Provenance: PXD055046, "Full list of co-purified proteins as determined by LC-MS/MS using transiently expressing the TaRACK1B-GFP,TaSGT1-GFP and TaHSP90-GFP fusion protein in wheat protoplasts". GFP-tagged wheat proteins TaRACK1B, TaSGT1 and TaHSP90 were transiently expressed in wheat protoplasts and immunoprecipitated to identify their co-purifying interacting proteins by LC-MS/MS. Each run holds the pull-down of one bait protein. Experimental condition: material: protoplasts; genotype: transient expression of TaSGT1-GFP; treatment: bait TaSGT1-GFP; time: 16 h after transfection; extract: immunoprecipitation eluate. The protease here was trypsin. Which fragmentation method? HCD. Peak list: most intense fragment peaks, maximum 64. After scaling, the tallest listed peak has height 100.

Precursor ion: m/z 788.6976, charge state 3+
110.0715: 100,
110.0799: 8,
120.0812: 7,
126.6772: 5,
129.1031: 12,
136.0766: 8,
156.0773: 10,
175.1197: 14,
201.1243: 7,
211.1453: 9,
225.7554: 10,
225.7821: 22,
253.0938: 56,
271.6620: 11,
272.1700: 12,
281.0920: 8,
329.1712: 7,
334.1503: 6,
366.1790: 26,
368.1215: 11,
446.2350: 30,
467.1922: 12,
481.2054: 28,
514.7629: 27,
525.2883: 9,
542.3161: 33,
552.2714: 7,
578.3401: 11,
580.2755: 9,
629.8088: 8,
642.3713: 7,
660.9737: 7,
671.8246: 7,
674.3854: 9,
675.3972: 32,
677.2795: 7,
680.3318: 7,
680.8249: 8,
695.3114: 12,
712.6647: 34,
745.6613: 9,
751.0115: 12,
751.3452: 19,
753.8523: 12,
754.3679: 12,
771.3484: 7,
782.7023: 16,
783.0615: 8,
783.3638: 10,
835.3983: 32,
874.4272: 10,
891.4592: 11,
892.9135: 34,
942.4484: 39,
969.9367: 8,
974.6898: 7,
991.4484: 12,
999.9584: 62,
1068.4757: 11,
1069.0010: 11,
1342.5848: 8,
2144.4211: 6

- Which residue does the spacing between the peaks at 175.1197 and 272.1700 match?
  Delta = 97.0503; match: proline (P) (residue mass 97.0528).

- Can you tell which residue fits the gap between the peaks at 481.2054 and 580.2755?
  The difference is 99.0701, which corresponds to valine (V), residue mass 99.0684.

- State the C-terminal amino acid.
  Arginine, R.

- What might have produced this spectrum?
  LDHDVDYFTTEHPHDNRPR, confident

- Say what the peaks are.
  175.1197,y_1+ +R
272.1700,y_2+ +P
542.3161,y_4+ +NR
271.6620,y_4++
891.4592,y_7+ +PHD
446.2350,y_7++
514.7629,y_8++ +H
629.8088,y_10++ +TE
680.3318,y_11++ +T
835.3983,y_13++ +YF
892.9135,y_14++ +D
942.4484,y_15++ +V
999.9584,y_16++ +D
712.6647,y_17+++ +H
366.1790,b_3+ +LDH
481.2054,b_4+ +D
580.2755,b_5+ +V
525.2883,y_4-NH3+
874.4272,y_7-NH3+
671.8246,y_11-NH3++
991.4484,y_16-NH3++
201.1243,a_2+
782.7023,precursor-H2O+++
253.0938,internal DH
368.1215,internal DHD
467.1922,internal DHDV
110.0715,Imm-H
120.0812,Imm-F
136.0766,Imm-Y